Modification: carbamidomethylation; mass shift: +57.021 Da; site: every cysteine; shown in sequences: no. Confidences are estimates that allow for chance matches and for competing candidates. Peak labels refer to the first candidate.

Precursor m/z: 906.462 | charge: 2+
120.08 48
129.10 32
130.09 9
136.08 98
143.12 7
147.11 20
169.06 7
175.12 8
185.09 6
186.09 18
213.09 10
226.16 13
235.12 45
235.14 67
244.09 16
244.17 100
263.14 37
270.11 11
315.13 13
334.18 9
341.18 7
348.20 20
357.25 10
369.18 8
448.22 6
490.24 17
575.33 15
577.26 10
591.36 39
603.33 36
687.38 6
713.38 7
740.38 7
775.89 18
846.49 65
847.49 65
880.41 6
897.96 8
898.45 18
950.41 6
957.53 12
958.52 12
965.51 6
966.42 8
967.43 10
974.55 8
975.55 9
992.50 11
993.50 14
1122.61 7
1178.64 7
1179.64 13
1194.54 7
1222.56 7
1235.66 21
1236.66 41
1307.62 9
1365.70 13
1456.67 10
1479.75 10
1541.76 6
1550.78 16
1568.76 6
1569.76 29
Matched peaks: 147.11 -> y1 +K, 244.17 -> y2 +P, 357.25 -> y3 +I, 591.36 -> y5 +PH, 846.49 -> y8 +PSA, 974.55 -> y9 +Q, 1178.64 -> y11 +GF, 1235.66 -> y12 +G, 263.14 -> b2 +YV, 334.18 -> b3 +A, 448.22 -> b4 +N, 577.26 -> b5 +E, 1568.76 -> b15, 129.10 -> y1-H2O, 130.09 -> y1-NH3, 226.16 -> y2-H2O, 957.53 -> y9-NH3, 235.14 -> a2, 897.96 -> prec-NH3^2+, 185.09 -> int PS, 186.09 -> int AN, 235.12 -> int PH, 244.09 -> int NE, 315.13 -> int ANE, 348.20 -> int PHI, 490.24 -> int PSAPH, 603.33 -> int PSAPHI, 120.08 -> imm F, 136.08 -> imm Y, 847.49 -> y8 iso1, 958.52 -> y9-NH3 iso1
Putative peptide: YVANEGGFQPSAPHIPK, probability 99%
Modifications: none
Molecular formula: C83H122N22O24
Theoretical neutral mass: 1810.9002 Da
Share of listed intensity explained: 70%
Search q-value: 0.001
Source protein: LCP18 (692371, O96052)
Location: 88-104
Organism: Bombyx mori
Observed mass: 1810.909 Da
Stretches of unproven order: Y1-V2, G7-F8, P10-A12, P13-H14

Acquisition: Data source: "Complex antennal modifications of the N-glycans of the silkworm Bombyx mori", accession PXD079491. The sample comes from Bombyx mori. The sample: extract: HILIC glycopeptide enrichment, trypsin in-solution digest. Enzyme used for proteolysis: trypsin. Recorded with HCD fragmentation (instrument: Q Exactive HF).